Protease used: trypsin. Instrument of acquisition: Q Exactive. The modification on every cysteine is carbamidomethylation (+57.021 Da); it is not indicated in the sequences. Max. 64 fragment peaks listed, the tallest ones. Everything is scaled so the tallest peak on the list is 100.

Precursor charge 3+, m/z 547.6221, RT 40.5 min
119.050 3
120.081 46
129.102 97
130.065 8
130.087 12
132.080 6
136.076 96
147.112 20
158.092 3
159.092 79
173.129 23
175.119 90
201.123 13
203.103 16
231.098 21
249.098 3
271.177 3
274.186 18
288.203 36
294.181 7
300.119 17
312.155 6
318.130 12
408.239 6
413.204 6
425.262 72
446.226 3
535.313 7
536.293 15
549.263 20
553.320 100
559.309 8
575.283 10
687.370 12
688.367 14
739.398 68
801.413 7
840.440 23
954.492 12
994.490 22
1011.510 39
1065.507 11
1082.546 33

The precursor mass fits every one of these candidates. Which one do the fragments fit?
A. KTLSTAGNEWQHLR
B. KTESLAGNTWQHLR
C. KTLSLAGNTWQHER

B, namely KTESLAGNTWQHLR.

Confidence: 99%
Marked peaks: y1 +R at 175.119 | y2 +L at 288.203 | y3 +H at 425.262 | y4 +Q at 553.320 | y5 +W at 739.398 | y6 +T at 840.440 | y7 +N at 954.492 | y8 +G at 1011.510 | y9 +A at 1082.546 | b4 at 446.226 | b5 +L at 559.309 | b7 +AG at 687.370 | b8 +N at 801.413 | y1-17 at 158.092 | y2-17 at 271.177 | y3-17 at 408.239 | y4-18 at 535.313 | y4-17 at 536.293 | y8-17 at 994.490 | int(SL-28) at 173.129 | int(SL) at 201.123 | int(TE-28) at 203.103 | int(TE) at 231.098 | int(TES-18) at 300.119 | int(TES) at 318.130 | immonium W at 159.092